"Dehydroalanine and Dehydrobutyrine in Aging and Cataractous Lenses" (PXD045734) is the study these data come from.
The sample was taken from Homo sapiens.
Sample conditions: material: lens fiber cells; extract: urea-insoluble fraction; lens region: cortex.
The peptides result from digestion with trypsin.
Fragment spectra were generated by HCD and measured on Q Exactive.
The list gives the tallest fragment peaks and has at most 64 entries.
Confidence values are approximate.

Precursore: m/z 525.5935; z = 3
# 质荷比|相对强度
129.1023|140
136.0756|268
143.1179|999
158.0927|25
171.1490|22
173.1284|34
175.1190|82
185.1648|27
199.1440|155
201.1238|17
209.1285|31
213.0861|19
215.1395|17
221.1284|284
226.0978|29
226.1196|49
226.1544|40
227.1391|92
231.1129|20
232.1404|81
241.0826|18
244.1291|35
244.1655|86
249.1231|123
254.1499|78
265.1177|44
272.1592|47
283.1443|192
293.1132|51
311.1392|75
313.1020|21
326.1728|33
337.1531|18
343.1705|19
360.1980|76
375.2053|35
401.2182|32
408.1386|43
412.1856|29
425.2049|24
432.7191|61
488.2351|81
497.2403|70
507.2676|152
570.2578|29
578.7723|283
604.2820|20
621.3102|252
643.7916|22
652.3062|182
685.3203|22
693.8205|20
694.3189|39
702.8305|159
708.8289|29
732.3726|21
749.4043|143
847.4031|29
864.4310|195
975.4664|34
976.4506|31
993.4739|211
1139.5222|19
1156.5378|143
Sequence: [Carbamidomethyl]-ITFYEDKNFQGR - very likely, 90%
Calculated mass: 1573.7525 Da | Mass error: +3.9 ppm | Intensity explained: 85% | Bond coverage: 11 of 11 | Protein: Gamma-crystallin S (CRYGS, P22914) | Residues: 8-19 | Precursor neutral mass: 1573.759 Da | Residues the ladder does not order: none
Labelled peaks:
175.1190,y1+
232.1404,y2+
360.1980,y3+
507.2676,y4+
621.3102,y5+
749.4043,y6+
375.2053,y6++
864.4310,y7+
432.7191,y7++
993.4739,y8+
497.2403,y8++
1156.5378,y9+
578.7723,y9++
652.3062,y10++
702.8305,y11++
272.1592,b2+
158.0927,y1-NH3+
343.1705,y3-NH3+
604.2820,y5-NH3+
732.3726,y6-NH3+
847.4031,y7-NH3+
975.4664,y8-H2O+
976.4506,y8-NH3+
488.2351,y8-H2O++
570.2578,y9-NH3++
643.7916,y10-NH3++
693.8205,y11-H2O++
694.3189,y11-NH3++
254.1499,b2-H2O+
401.2182,b3-H2O+
143.1179,a1+
244.1655,a2+
221.1284,internal TF-CO
231.1129,internal TF-H2O
244.1291,internal DK
249.1231,internal TF
265.1177,internal YE-CO
283.1443,internal FY-CO
293.1132,internal YE
311.1392,internal FY
408.1386,internal YED
412.1856,internal TFY
136.0756,Y immonium